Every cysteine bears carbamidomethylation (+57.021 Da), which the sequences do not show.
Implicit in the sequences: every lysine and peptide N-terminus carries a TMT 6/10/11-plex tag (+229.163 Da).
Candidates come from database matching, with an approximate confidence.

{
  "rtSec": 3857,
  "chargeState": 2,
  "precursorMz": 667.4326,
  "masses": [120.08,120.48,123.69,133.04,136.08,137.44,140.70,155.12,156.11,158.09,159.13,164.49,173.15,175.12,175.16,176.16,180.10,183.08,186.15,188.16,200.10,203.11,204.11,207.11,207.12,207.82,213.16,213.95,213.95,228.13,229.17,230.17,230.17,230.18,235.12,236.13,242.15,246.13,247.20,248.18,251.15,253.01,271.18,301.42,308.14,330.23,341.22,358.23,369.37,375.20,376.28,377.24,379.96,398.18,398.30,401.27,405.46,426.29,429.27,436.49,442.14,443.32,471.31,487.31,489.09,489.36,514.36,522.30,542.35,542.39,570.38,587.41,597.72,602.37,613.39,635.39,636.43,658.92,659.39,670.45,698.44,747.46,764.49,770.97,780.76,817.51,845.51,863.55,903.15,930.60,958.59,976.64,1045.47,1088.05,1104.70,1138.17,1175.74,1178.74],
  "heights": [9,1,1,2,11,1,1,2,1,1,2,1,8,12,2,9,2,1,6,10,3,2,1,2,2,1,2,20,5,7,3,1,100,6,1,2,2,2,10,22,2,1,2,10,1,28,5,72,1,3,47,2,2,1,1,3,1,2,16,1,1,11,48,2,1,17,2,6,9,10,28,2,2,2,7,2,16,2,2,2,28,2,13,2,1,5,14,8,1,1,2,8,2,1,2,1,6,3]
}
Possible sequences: {"QLVQFIK": "99%"}
PTMs: only the fixed ones; Monoisotopic mass: 1332.8535 Da; Error: -2.1 ppm; Share of listed intensity explained: 65%; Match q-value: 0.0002; From protein: Protein unc-80 homolog (Unc80, Q8BLN6); Protein positions: 936-942; Observed mass: 1332.851 Da; Order not shown by the fragments: none
Fragment ions: 230.17 -> whole tag, 358.23 -> b1, 471.31 -> b2, 376.28 -> y1, 330.23 -> a1, 570.38 -> b3, 698.44 -> b4, 489.36 -> y2, 636.43 -> y3, 845.51 -> b5, 764.49 -> y4, 443.32 -> a2, 542.39 -> a3, 120.08 -> F immonium, 863.55 -> y5, 976.64 -> y6, 228.13 -> int VQ, 341.22 -> int LVQ, 817.51 -> a5, 375.20 -> int VQF, 213.16 -> int LV, 670.45 -> a4, 958.59 -> b6, 747.46 -> y4-NH3, 658.92 -> p-NH3^2, 930.60 -> a6

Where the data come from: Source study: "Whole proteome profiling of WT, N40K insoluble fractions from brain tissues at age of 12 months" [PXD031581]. The sample was prepared from Mus musculus. Experimental condition: run type: fraction series; material: hippocampus; time: 12 months of age; extract: RIPA-insoluble fraction (8 M urea, 2% SDS); tmt mix: wild type and N40K transgenic; fraction: 36. Digested with trypsin. Mass spectrometer: Q Exactive HF. Fragmentation method: HCD.